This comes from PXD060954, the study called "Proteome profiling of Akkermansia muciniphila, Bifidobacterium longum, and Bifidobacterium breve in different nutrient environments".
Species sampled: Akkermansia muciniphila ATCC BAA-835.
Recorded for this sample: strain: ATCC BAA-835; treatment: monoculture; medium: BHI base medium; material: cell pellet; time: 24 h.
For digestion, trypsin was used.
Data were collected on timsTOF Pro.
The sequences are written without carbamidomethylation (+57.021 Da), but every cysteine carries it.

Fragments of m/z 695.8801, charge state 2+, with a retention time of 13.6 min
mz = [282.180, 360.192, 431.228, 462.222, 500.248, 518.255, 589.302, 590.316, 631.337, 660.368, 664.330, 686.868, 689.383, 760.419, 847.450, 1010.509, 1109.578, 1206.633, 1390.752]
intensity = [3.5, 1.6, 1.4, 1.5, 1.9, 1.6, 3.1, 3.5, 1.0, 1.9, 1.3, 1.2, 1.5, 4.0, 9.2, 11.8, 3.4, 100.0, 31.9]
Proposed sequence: ALPVYSAVKDEAK
Match confidence: secure, 99%
Other contenders: nothing close
PTMs: none
Chemical formula: C63H103N15O20
Monoisotopic mass: 1389.7504 Da
Precursor error: -3.4 ppm
Explained intensity: 95%
Bond coverage: 9 of 12
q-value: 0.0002
Taxon: Akkermansia muciniphila
Measured neutral mass: 1389.746 Da
Order taken from the database: D10-K13
Matched peaks:
- b3, 282.180
- internal-PVY, 360.192
- y4, 462.222
- y5, 590.316
- b6, 631.337
- y12(2+), 660.368
- precursor-H2O(2+), 686.868
- y6, 689.383
- y7, 760.419
- y8, 847.450
- y9, 1010.509
- y10, 1109.578
- y11, 1206.633
- precursor, 1390.752